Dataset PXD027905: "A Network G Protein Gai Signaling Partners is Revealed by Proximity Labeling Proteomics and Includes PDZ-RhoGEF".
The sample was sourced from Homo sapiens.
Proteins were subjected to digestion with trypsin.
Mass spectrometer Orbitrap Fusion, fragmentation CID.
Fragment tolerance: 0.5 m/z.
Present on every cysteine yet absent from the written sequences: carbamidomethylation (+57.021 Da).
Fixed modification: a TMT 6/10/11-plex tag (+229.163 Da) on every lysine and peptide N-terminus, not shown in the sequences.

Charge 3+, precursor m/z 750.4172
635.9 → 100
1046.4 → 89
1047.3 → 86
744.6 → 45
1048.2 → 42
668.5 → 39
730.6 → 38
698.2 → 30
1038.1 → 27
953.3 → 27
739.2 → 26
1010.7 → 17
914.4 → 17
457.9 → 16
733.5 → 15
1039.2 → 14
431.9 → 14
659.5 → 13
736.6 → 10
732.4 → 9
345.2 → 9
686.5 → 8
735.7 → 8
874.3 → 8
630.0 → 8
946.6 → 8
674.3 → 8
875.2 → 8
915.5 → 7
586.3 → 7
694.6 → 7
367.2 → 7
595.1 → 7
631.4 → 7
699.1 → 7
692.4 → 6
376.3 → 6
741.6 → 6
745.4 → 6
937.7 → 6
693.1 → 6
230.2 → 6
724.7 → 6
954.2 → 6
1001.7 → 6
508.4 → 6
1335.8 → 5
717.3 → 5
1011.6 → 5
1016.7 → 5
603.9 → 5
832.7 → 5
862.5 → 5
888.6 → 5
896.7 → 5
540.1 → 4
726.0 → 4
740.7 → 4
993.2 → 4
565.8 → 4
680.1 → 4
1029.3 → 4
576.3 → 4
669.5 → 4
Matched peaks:
- 635.9: y12+++
- 744.6: precursor-H2O+++
- 668.5: y7++
- 953.3: y12++
- 914.4: b6
- 457.9: b6++
- 733.5: y2
- 431.9: y3++
- 659.5: y7-H2O++
- 345.2: b1
- 630.0: b9++
- 915.5: b6 isotope
- 694.6: b10++
- 376.3: y1
- 937.7: b12++
- 1335.8: y7
- 603.9: y6++
- 832.7: y10++
- 862.5: y3
- 896.7: y11++
- 540.1: y5++
- 726.0: y8++
Suggested sequence: DLQGRDEQSEEKK
Confidence in the match: very high, 99%
Could also be: none close
Modifications: only the fixed ones
Molecular formula: C86[13C]12H164N23[15N]3O33
Calculated mass: 2248.2268 Da
Mass error: +1.3 ppm
Intensity explained: 39%
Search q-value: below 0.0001
Precursor neutral mass: 2248.230 Da
Residues whose order the peaks leave open: G4-R5